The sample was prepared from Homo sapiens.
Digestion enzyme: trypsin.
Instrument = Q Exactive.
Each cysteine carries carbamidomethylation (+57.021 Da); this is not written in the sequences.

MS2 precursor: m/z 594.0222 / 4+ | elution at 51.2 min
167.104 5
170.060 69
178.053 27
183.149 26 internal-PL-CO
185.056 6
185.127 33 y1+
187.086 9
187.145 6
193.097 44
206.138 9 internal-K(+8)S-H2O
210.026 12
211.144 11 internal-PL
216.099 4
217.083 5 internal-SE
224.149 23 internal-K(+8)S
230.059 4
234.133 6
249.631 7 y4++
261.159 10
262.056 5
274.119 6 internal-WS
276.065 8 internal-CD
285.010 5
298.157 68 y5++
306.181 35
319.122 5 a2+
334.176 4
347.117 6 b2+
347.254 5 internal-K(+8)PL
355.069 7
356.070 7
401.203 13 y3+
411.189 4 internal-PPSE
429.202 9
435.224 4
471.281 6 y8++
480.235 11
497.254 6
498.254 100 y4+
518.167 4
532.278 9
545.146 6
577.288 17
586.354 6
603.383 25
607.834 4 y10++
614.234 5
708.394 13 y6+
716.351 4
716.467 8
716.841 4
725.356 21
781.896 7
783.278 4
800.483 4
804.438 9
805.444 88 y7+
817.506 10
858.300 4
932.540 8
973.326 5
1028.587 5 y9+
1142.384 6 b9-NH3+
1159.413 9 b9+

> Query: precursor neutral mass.
With 1.00728 as the proton mass, (m/z − 1.00728) × 4 = 2372.060 Da.

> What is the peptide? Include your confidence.
WCDK(+8)SDEDDWSK(+8)PLPPSER(+10) (firm)

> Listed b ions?
b2 and b9.